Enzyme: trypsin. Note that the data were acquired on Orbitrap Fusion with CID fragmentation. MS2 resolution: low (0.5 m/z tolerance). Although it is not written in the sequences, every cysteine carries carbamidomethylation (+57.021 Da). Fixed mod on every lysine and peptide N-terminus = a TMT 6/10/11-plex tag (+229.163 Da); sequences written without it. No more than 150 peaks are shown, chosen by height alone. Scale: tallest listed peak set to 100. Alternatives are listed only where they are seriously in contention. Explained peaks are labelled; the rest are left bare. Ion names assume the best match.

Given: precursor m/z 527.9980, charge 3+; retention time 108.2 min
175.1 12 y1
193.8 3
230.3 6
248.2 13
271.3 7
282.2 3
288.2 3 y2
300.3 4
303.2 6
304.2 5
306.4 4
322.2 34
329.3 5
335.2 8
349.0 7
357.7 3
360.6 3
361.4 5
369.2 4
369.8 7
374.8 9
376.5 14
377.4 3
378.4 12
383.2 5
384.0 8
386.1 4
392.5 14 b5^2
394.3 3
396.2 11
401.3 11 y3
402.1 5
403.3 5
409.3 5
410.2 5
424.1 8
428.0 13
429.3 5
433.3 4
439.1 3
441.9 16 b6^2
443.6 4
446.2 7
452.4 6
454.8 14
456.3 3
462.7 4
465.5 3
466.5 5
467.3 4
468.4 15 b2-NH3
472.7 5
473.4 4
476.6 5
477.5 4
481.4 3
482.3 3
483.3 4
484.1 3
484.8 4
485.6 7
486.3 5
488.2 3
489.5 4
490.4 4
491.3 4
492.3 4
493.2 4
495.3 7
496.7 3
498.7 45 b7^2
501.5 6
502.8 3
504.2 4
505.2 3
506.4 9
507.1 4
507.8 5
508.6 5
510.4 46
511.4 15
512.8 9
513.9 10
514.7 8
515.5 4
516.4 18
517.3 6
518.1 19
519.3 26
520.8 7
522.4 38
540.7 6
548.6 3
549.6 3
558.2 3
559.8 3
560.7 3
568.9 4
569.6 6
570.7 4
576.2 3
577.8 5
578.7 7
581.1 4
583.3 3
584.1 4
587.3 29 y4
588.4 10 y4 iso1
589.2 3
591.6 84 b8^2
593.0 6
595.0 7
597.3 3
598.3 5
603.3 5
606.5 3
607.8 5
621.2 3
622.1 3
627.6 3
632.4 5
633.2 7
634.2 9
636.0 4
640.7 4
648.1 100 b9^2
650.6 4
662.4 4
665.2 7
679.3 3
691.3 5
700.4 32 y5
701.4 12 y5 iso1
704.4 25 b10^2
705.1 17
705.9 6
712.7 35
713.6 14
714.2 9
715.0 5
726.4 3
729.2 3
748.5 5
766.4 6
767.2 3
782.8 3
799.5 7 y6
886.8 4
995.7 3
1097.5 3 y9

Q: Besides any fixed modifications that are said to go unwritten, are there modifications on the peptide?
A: No modifications to list.

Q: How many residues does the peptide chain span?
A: Residue count: 11.

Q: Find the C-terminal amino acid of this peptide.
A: Arginine, R.

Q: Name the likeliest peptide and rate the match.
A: RVPNSVLWLLR
Confidence in the match: near certain, 99%

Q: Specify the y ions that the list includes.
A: y1, y2, y3, y4, y5, y6 and y9.

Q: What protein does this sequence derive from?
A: UDP-N-acetylglucosamine--peptide N-acetylglucosaminyltransferase 110 kDa subunit (OGT, O15294), residues 867 to 877.

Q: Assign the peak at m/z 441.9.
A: m/z 441.9 is b6^2: the first 6 residues (RVPNSV), charge 2+.

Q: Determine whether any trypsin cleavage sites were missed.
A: The enzyme failed to cut after R1, giving a count of 1.